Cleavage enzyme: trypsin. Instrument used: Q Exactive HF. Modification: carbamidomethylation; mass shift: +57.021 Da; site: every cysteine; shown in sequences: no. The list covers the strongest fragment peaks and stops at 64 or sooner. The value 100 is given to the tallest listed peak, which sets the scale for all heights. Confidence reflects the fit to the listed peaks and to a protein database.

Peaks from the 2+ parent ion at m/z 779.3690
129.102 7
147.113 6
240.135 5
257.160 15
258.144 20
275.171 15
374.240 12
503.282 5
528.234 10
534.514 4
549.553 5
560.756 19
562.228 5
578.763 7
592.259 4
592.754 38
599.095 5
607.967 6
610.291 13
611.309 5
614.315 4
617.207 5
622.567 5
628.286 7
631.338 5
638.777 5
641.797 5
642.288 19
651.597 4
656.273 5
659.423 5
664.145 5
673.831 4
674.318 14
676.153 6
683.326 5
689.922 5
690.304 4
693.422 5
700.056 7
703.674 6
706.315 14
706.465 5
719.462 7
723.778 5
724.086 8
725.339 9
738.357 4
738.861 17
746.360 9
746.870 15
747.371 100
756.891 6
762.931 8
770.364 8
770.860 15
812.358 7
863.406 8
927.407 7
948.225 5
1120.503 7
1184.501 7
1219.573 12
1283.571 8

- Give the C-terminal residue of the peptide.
  It is lysine (K).

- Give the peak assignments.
  147.11 y1, 275.17 y2, 374.24 y3, 503.28 y4, 631.34 y5, 746.36 y6, 562.23 b4, 927.41 b7, 528.23 b8 2+, 1184.50 b9, 592.75 b9 2+, 1283.57 b10, 642.29 b10 2+, 706.32 b11 2+, 129.10 y1-H2O, 257.16 y2-H2O, 258.14 y2-NH3, 614.32 y5-NH3, 863.41 b7-CH4SO, 1120.50 b9-CH4SO, 1219.57 b10-CH4SO, 747.37 precursor-CH4SO 2+, 770.36 precursor-H2O 2+, 770.86 precursor-NH3 2+

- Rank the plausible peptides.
    RM[Oxidation]EELHN[Deamidated]QEVQK, near certain

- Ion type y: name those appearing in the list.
  y1, y2, y3, y4, y5 and y6.